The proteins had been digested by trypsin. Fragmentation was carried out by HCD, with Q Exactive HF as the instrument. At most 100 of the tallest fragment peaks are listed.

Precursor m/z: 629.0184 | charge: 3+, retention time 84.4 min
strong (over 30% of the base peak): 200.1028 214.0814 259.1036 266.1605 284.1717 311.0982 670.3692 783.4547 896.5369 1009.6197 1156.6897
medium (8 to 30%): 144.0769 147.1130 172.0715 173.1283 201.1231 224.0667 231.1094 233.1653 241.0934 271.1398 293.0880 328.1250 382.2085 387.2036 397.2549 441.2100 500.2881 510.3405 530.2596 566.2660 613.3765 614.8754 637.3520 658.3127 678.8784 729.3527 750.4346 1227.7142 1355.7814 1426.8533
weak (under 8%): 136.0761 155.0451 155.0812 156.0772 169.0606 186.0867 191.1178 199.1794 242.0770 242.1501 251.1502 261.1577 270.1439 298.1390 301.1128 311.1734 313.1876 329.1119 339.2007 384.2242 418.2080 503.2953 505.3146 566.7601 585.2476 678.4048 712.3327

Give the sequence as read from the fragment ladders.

The neutral mass is 1884.033 Da for the 3+ precursor at m/z 629.0184.

y-ion ladder, read starting at the C-terminus, from H2O plus a proton (19.018):
y1 147.1130: +128.0952 = K
y2 284.1717: +137.0587 = H
y3 397.2549: +113.0832 = L/I
y4 510.3405: +113.0856 = L/I
y5 670.3692: +160.0287 = C(+57.02)
y6 783.4547: +113.0855 = L/I
y7 896.5369: +113.0822 = L/I
y8 1009.6197: +113.0828 = L/I
y9 1156.6897: +147.0700 = F
y(n) 1355.7814: +199.0917 = a gap consistent with A + Q
End of the y ladder to MH+: 529.26 = a gap, left open

Series: b; read from: N-terminus; start: a proton (1.007):
b1 172.0715: +171.0642 = N with the terminal +57.02
b2 259.1036: +87.0321 = S
b(n) 530.2596: +271.1560 = a gap, left open
b(n) 658.3127: +128.0531 = a gap consistent with Q, or A + G
b(n) 729.3527: +71.0400 = A

Partial sequence: (cam)-NS{271.1560}{128.0531}AFLLLC(cam)LLHK. L stands for leucine or isoleucine, which have the same mass.

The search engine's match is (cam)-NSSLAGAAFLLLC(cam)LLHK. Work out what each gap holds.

- SLA: calculated 271.153, observed 271.1560
- GA: calculated 128.059, observed 128.0531
Calculated mass 1884.029 Da; observed 1884.033 Da.

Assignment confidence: high
Interpreted peaks:
896.5369 y(7)
783.4547 y(6)
670.3692 y(5)
284.1717 y(2)
1009.6197 y(8)
1156.6897 y(9)
200.1028 internal AGA
259.1036 b(2)
266.1605 y(2)-H2O
397.2549 y(3)
173.1283 internal SL-CO
241.0934 b(2)-H2O
729.3527 b(8)
231.1094 a(2)
510.3405 y(4)
658.3127 b(7)
172.0715 b(1)
387.2036 internal LLC(cam)
147.1130 y(1)
144.0769 a(1)
328.1250 b(3)-H2O
500.2881 internal LLLC(cam)
271.1398 internal AGAA
233.1653 internal FL-CO
1355.7814 y(12)
441.2100 b(4)-H2O
201.1231 internal SL
530.2596 b(5)
251.1502 internal LH
712.3327 b(8)-NH3
329.1119 b(3)-NH3
242.0770 b(2)-NH3
261.1577 internal FL
505.3146 y(8)²⁺
313.1876 internal LAGA
242.1501 internal LAG